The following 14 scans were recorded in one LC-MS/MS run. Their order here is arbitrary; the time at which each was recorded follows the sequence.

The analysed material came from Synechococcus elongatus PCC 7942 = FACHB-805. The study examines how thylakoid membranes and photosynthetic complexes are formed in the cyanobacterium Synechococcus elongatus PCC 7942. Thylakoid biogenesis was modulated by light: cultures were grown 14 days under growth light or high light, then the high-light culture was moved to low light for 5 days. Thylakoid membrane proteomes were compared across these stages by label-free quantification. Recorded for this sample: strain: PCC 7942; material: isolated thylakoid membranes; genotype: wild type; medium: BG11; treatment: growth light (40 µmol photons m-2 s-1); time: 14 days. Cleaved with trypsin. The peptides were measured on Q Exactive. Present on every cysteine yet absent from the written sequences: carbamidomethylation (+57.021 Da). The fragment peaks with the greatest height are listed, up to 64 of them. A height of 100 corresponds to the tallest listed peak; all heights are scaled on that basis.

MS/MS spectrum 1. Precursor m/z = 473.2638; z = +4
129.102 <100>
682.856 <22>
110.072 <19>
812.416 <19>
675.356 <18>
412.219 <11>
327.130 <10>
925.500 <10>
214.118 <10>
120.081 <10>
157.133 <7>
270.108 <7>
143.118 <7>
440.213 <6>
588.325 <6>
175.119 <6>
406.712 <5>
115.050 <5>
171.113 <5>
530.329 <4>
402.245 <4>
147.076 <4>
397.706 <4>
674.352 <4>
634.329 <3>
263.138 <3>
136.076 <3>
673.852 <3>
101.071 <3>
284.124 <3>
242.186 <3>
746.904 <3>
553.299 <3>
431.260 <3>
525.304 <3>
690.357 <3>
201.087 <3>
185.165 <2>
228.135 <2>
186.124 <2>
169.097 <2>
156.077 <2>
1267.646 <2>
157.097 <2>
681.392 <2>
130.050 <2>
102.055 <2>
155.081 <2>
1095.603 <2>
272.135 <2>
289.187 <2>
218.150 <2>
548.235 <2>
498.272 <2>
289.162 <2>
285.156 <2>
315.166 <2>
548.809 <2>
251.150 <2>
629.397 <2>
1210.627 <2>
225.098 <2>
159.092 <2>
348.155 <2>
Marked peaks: 175.119 = y1; 289.162 = y2; 402.245 = y3; 588.325 = y4; 675.356 = y5; 812.416 = y6; 406.712 = y6++; 925.500 = y7; 1095.603 = y9; 1210.627 = y10; 1267.646 = y11; 634.329 = y11++; 682.856 = y12++; 746.904 = y13++; 498.272 = y13+++; 115.050 = b2; 214.118 = b3; 285.156 = b4; 272.135 = y2-NH3; 397.706 = y6-H2O++; 673.852 = y12-H2O++; 186.124 = a3; 129.102 = internal-GV-CO; 143.118 = internal-VA-CO; 155.081 = internal-PG; 157.097 = internal-GV; 171.113 = internal-VA; 225.098 = internal-HS; 228.135 = internal-LN; 242.186 = internal-LK; 251.150 = internal-IH; 270.108 = internal-PGD; 327.130 = internal-PGDG; 440.213 = internal-PGDGI; 553.299 = internal-PGDGII; 110.072 = Imm-H; 159.092 = Imm-W; 674.352 = y12-H2O++ iso1
Proposed peptide: GGVALKPGDGIIHSWLNR
Posterior probability: 99%
Could also be: -
RT (min): 57.4

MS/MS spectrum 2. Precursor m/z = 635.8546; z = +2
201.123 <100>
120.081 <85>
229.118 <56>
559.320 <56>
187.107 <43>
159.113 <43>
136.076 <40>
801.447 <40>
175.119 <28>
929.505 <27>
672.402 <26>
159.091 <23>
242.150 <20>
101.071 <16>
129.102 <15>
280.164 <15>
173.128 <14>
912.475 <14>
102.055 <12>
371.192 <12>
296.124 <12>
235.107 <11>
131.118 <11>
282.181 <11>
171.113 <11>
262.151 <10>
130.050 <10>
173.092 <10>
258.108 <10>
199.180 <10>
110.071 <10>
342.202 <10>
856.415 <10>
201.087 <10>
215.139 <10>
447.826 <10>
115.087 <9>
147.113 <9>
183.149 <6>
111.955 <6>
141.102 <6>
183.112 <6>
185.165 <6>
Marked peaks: 175.119 = y1; 262.151 = y2; 559.320 = y5; 280.164 = y5++; 672.402 = y6; 801.447 = y7; 929.505 = y8; 229.118 = b2; 342.202 = b3; 912.475 = y8-NH3; 201.123 = a2; 242.150 = internal-LQ; 258.108 = internal-QE; 371.192 = internal-LQE; 101.071 = Imm-Q; 102.055 = Imm-E
Proposed peptide: DLLQELPSLSR
Posterior probability: 99%
Could also be: -
RT (min): 64.7

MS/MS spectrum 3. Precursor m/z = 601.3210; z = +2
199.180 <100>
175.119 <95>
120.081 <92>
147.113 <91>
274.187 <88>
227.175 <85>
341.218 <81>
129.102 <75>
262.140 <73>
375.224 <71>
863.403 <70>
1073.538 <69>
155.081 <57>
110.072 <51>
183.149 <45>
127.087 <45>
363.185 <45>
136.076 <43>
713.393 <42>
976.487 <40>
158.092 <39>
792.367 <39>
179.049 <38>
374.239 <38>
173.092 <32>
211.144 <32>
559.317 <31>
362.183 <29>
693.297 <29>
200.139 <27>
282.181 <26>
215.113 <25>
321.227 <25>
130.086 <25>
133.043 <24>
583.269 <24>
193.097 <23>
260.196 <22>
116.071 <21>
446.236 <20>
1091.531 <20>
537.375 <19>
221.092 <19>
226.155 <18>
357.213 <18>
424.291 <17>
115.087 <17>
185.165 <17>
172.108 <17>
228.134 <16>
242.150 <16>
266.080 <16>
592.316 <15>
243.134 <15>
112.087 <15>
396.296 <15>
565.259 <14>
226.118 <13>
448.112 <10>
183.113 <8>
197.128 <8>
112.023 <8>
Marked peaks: 175.119 = y1; 693.297 = y6; 792.367 = y7; 863.403 = y8; 976.487 = y9; 1073.538 = y10; 226.155 = b2; 158.092 = y1-NH3; 321.227 = b3-H2O; 282.181 = b6-NH3++; 592.316 = p-H2O++; 242.150 = internal-AVA; 112.087 = Imm-R-NH3; 133.043 = Imm-C(cam)
Proposed peptide: KPLAVASCAER
Posterior probability: 99%
Could also be: -
RT (min): 28.5

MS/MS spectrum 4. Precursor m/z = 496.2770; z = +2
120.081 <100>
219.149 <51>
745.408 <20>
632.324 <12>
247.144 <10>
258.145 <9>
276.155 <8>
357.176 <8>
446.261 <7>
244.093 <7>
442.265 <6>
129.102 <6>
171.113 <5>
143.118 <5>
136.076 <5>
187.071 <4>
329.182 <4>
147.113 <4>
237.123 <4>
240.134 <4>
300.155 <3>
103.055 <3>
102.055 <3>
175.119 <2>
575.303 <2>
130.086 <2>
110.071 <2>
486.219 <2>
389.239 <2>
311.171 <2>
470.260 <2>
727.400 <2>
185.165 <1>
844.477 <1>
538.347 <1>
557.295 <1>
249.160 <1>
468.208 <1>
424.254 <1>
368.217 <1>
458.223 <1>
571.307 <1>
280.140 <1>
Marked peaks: 147.113 = y1; 276.155 = y2; 389.239 = y3; 446.261 = y4; 575.303 = y5; 632.324 = y6; 745.408 = y7; 844.477 = y8; 247.144 = b2; 129.102 = y1-H2O; 130.086 = y1-NH3; 258.145 = y2-H2O; 557.295 = y5-H2O; 727.400 = y7-H2O; 219.149 = a2; 143.118 = internal-LG-CO; 171.113 = internal-LG; 187.071 = internal-GE; 244.093 = internal-GEG; 300.155 = internal-LGE; 357.176 = internal-LGEG; 102.055 = Imm-E; 120.081 = Imm-F
Proposed peptide: FVLGEGIEK
Posterior probability: 99%
Could also be: -
RT (min): 44.2

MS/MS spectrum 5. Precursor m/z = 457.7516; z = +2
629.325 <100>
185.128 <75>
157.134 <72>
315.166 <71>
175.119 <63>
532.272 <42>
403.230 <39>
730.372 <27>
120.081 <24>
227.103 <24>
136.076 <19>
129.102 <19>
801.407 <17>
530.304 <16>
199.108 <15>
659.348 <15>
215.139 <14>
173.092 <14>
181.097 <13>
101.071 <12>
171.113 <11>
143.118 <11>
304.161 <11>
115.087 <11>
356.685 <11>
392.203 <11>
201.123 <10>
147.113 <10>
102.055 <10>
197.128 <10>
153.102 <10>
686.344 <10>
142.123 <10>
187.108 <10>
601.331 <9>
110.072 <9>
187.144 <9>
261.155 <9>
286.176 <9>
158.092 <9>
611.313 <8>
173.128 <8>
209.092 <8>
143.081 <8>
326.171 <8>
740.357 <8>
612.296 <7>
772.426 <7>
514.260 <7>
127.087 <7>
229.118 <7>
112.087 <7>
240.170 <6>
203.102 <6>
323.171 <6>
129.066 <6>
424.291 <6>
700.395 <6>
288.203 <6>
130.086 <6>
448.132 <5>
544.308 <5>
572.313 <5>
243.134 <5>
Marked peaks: 175.119 = y1; 304.161 = y2; 403.230 = y3; 532.272 = y4; 629.325 = y5; 315.166 = y5++; 730.372 = y6; 801.407 = y7; 185.128 = b2; 286.176 = b3; 158.092 = y1-NH3; 514.260 = y4-H2O; 611.313 = y5-H2O; 612.296 = y5-NH3; 356.685 = y6-H2O++; 392.203 = y7-H2O++; 157.134 = a2; 171.113 = internal-TP-CO; 173.092 = internal-AT; 181.097 = internal-TP-H2O; 199.108 = internal-TP; 201.123 = internal-EV-CO; 209.092 = internal-PE-H2O; 227.103 = internal-PE; 229.118 = internal-EV; 326.171 = internal-PEV; 102.055 = Imm-E; 112.087 = Imm-R-NH3
Proposed peptide: LATPEVER
Posterior probability: 99%
Could also be: -
RT (min): 28.3

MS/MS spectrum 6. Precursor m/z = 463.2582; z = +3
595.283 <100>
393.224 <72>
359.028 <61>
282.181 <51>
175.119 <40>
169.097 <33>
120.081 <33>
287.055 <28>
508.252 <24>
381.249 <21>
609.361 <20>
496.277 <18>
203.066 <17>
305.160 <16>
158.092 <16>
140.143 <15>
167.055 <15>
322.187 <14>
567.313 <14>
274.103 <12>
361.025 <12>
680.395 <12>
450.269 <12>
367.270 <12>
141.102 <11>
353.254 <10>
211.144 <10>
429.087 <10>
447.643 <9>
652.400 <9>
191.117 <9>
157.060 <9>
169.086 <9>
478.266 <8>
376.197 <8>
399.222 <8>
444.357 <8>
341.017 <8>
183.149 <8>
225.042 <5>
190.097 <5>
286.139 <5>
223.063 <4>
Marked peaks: 175.119 = y1; 322.187 = y2; 393.224 = y3; 508.252 = y4; 595.283 = y5; 211.144 = b2; 282.181 = b3; 609.361 = b6; 680.395 = b7; 158.092 = y1-NH3; 305.160 = y2-NH3; 376.197 = y3-NH3; 183.149 = a2; 652.400 = a7; 141.102 = internal-PA-CO; 169.097 = internal-PA; 203.066 = internal-SD; 274.103 = internal-SDA; 286.139 = internal-VDA; 381.249 = internal-PALV; 399.222 = internal-ALVD; 496.277 = internal-PALVD; 567.313 = internal-PALVDA; 120.081 = Imm-F
Proposed peptide: IPALVDAISDAFR
Posterior probability: 99%
Could also be: -
RT (min): 73.8

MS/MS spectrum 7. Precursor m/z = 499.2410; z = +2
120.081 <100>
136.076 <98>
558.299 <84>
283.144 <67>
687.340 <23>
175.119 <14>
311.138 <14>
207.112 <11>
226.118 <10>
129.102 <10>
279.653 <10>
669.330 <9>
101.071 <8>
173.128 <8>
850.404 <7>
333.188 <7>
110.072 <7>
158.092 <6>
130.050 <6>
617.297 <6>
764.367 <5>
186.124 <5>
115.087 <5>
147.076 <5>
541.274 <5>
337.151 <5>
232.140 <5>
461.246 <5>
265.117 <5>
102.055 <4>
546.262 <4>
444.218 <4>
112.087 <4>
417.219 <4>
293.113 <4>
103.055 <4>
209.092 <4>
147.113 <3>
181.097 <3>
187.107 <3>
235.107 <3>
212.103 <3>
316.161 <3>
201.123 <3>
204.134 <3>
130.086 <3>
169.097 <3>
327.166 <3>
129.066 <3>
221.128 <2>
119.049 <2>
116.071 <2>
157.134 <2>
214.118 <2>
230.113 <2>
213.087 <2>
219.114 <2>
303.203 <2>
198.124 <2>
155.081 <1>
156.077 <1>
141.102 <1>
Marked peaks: 175.119 = y1; 232.140 = y2; 333.188 = y3; 461.246 = y4; 558.299 = y5; 279.653 = y5++; 687.340 = y6; 850.404 = y7; 311.138 = b2; 158.092 = y1-NH3; 316.161 = y3-NH3; 444.218 = y4-NH3; 541.274 = y5-NH3; 669.330 = y6-H2O; 283.144 = a2; 198.124 = internal-PQ-CO; 212.103 = internal-QT-H2O; 226.118 = internal-PQ; 230.113 = internal-QT; 265.117 = internal-YE-CO; 293.113 = internal-YE; 327.166 = internal-PQT; 101.071 = Imm-Q; 102.055 = Imm-E; 112.087 = Imm-R-NH3; 120.081 = Imm-F; 136.076 = Imm-Y
Proposed peptide: FYEPQTGR
Posterior probability: 99%
Could also be: -
RT (min): 28.8

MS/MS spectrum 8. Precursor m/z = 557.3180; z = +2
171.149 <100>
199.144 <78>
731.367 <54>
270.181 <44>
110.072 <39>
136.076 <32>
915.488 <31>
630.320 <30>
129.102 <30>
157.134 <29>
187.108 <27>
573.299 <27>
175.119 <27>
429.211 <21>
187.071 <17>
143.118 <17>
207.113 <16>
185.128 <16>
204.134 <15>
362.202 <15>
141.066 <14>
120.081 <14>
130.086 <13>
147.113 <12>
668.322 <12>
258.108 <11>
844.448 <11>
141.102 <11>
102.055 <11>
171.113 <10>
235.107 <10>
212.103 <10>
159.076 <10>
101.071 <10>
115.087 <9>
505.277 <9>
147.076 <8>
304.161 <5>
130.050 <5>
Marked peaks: 147.113 = y1; 204.134 = y2; 362.202 = y4; 573.299 = y6; 630.320 = y7; 731.367 = y8; 844.448 = y9; 915.488 = y10; 199.144 = b2; 270.181 = b3; 129.102 = y1-H2O; 130.086 = y1-NH3; 187.108 = y2-NH3; 171.149 = a2; 141.066 = internal-TG-H2O; 143.118 = internal-VA-CO; 157.134 = internal-AI-CO; 159.076 = internal-TG; 171.113 = internal-VA; 185.128 = internal-AI; 212.103 = internal-PN
Proposed peptide: VVAITGPNTGGK
Posterior probability: 99%
Could also be: -
RT (min): 29.5

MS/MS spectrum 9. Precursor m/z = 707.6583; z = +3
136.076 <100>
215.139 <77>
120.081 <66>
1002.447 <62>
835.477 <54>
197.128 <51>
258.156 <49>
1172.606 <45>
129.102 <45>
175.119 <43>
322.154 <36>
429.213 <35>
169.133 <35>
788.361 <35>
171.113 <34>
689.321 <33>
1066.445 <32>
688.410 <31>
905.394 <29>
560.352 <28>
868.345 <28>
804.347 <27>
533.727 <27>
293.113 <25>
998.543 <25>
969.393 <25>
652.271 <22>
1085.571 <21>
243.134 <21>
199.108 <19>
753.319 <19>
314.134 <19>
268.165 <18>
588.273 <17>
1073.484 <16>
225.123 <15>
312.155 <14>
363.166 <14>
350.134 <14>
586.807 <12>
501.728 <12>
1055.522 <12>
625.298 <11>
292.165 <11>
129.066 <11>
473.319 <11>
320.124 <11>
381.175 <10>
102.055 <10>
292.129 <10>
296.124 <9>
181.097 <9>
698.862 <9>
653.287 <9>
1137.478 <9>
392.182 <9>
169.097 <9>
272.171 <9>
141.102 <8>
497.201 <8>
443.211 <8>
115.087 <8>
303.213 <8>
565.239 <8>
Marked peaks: 175.119 = y1; 322.154 = y2; 565.239 = y4; 652.271 = y5; 753.319 = y6; 868.345 = y7; 969.393 = y8; 1066.445 = y9; 533.727 = y9++; 1137.478 = y10; 292.165 = b2; 788.361 = b6; 443.211 = b7++; 1055.522 = b9; 258.156 = y2-CH4SO; 588.273 = y5-CH4SO; 689.321 = y6-CH4SO; 804.347 = y7-CH4SO; 905.394 = y8-CH4SO; 1002.447 = y9-CH4SO; 501.728 = y9-CH4SO++; 1073.484 = y10-CH4SO; 268.165 = internal-PVA; 296.124 = internal-PTD-H2O; 314.134 = internal-PTD; 350.134 = internal-EGY; 497.201 = internal-EGYF; 102.055 = Imm-E; 120.081 = Imm-F; 136.076 = Imm-Y
Proposed peptide: YKEGYFPVAPTDTSQDM[+15.9949]R
Posterior probability: 98%
Could also be: -
RT (min): 41.6

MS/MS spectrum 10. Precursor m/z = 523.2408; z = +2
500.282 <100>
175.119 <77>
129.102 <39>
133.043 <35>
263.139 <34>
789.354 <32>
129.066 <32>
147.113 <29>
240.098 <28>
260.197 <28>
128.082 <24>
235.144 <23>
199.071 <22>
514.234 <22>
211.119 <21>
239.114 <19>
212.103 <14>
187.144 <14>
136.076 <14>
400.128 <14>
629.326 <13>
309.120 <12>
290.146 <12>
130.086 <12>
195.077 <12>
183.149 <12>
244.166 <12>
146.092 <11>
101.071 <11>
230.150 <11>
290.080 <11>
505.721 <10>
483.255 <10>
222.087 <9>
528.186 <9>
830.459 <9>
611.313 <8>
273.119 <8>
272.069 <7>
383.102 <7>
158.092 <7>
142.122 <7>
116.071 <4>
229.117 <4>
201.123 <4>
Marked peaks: 175.119 = y1; 290.146 = y2; 500.282 = y4; 629.326 = y5; 789.354 = y6; 158.092 = y1-NH3; 273.119 = y2-NH3; 483.255 = y4-NH3; 611.313 = y5-H2O; 239.114 = b2-H2O; 240.098 = b2-NH3; 400.128 = b3-NH3; 528.186 = b4-H2O; 101.071 = a1; 514.234 = p-H2O++; 201.123 = internal-LD-CO; 229.117 = internal-LD; 272.069 = internal-CE-H2O; 290.080 = internal-CE; 133.043 = Imm-C(cam)
Proposed peptide: QQCEPLDR
Posterior probability: 99%
Could also be: -
RT (min): 22.6

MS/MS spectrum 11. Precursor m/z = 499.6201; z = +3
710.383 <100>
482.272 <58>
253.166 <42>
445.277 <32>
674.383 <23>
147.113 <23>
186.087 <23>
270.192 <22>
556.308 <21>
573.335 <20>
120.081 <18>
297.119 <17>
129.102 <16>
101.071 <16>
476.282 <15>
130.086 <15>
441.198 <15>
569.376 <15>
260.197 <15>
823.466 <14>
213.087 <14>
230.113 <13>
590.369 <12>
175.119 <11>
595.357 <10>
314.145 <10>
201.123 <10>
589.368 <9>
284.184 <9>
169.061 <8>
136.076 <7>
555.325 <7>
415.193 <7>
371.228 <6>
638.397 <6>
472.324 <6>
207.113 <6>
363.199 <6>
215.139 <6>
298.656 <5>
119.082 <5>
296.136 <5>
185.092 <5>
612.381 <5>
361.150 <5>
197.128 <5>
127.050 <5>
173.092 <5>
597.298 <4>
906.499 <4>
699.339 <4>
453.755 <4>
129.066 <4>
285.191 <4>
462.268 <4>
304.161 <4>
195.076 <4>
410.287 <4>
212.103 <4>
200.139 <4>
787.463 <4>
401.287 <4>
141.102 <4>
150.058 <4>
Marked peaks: 147.113 = y1; 260.197 = y2; 445.277 = y4; 573.335 = y5; 674.383 = y6; 787.463 = y7; 270.192 = b2; 482.272 = b4; 595.357 = b5; 710.383 = b6; 823.466 = b7; 129.102 = y1-H2O; 130.086 = y1-NH3; 371.228 = y3-NH3; 556.308 = y5-NH3; 253.166 = b2-NH3; 175.119 = b3-H2O++; 906.499 = b8-H2O; 453.755 = b8-H2O++; 185.092 = internal-PD-CO; 186.087 = internal-QG; 197.128 = internal-LT-H2O; 212.103 = internal-TQ-H2O; 213.087 = internal-PD; 215.139 = internal-LT; 230.113 = internal-TQ; 314.145 = internal-QGQ; 415.193 = internal-TQGQ; 441.198 = internal-PDID; 101.071 = Imm-Q
Proposed peptide: LRPDIDLTQGQIK
Posterior probability: 99%
Could also be: -
RT (min): 41.9

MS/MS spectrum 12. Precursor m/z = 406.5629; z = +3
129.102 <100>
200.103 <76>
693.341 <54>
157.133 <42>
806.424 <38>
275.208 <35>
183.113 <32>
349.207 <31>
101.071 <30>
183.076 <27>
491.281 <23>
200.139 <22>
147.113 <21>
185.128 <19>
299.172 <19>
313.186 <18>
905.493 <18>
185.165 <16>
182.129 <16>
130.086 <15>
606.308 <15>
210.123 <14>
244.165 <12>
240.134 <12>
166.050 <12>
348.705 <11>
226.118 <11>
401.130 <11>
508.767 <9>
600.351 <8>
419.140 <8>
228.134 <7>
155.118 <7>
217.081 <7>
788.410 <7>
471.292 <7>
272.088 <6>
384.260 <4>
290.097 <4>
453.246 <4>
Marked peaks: 147.113 = y1; 275.208 = y2; 491.281 = y4; 606.308 = y5; 693.341 = y6; 806.424 = y7; 905.493 = y8; 453.246 = y8++; 185.128 = b2; 313.186 = b3; 129.102 = y1-H2O; 130.086 = y1-NH3; 788.410 = y7-H2O; 508.767 = y9-NH3++; 157.133 = a2; 272.088 = internal-SDS-H2O; 290.097 = internal-SDS; 299.172 = internal-AQV; 419.140 = internal-SDSE; 101.071 = Imm-Q
Proposed peptide: IAQVLSDSEKK
Posterior probability: 99%
Could also be: -
RT (min): 25.9

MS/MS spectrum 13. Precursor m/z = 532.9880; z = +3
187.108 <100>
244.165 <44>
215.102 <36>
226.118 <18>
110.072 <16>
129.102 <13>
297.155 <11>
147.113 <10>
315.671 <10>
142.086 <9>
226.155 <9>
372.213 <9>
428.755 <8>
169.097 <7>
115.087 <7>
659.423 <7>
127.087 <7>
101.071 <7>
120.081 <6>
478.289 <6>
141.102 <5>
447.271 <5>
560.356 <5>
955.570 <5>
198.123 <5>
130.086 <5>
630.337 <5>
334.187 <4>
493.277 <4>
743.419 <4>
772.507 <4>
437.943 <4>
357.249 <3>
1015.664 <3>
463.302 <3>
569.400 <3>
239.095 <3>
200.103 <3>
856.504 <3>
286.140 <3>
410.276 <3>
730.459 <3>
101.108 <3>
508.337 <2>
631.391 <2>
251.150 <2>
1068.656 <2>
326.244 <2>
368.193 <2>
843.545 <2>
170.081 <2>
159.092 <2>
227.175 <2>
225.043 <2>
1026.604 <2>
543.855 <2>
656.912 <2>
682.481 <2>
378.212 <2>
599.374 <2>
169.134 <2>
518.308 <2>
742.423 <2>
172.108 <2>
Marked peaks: 147.113 = y1; 244.165 = y2; 357.249 = y3; 569.400 = y5; 682.481 = y6; 410.276 = y7++; 1015.664 = y9; 508.337 = y9++; 543.855 = y10++; 437.943 = y12+++; 215.102 = b2; 286.140 = b3; 129.102 = y1-H2O; 130.086 = y1-NH3; 226.155 = y2-H2O; 599.374 = y11-NH3++; 187.108 = a2; 141.102 = internal-AP-CO; 169.097 = internal-AP; 172.108 = internal-QA-CO; 198.123 = internal-PQ-CO; 200.103 = internal-QA; 226.118 = internal-PQ; 227.175 = internal-IL; 251.150 = internal-HI; 297.155 = internal-APQ; 326.244 = internal-ILV; 334.187 = internal-PVH; 368.193 = internal-APQA; 447.271 = internal-PVHI; 463.302 = internal-VHIL; 493.277 = internal-PQAPV; 560.356 = internal-PVHIL; 630.337 = internal-PQAPVH; 659.423 = internal-PVHILV; 101.071 = Imm-Q; 101.108 = Imm-K; 110.072 = Imm-H
Proposed peptide: DVAPQAPVHILVIPK
Posterior probability: 99%
Could also be: -
RT (min): 52.7

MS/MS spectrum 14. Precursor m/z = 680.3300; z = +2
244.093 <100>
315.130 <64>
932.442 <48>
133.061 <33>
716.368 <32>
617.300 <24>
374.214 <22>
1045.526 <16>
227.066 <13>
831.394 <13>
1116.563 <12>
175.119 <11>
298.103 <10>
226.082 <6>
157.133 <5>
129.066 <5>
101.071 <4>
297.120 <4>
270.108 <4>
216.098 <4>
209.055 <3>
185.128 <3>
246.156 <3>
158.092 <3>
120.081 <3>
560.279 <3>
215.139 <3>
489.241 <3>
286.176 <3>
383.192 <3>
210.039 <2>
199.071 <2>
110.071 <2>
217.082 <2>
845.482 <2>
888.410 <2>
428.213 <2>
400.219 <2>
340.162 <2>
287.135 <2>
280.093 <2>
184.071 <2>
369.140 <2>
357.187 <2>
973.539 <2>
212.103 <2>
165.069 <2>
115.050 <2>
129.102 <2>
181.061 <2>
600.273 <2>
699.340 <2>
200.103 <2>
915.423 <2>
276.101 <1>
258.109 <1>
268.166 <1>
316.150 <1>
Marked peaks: 175.119 = y1; 246.156 = y2; 374.214 = y3; 489.241 = y4; 560.279 = y5; 617.300 = y6; 716.368 = y7; 831.394 = y8; 932.442 = y9; 1045.526 = y10; 1116.563 = y11; 244.093 = b2; 315.130 = b3; 428.213 = b4; 158.092 = y1-NH3; 357.187 = y3-NH3; 600.273 = y6-NH3; 699.340 = y7-NH3; 915.423 = y9-NH3; 226.082 = b2-H2O; 227.066 = b2-NH3; 297.120 = b3-H2O; 298.103 = b3-NH3; 216.098 = a2; 287.135 = a3; 400.219 = a4; 129.066 = internal-GA; 157.133 = internal-AI-CO; 185.128 = internal-AI; 199.071 = internal-TD-H2O; 200.103 = internal-QA; 215.139 = internal-IT; 217.082 = internal-TD; 268.166 = internal-AIT-H2O; 286.176 = internal-AIT; 316.150 = internal-TDV; 101.071 = Imm-Q
Proposed peptide: DQAITDVGADQAR
Posterior probability: 99%
Could also be: -
RT (min): 33.5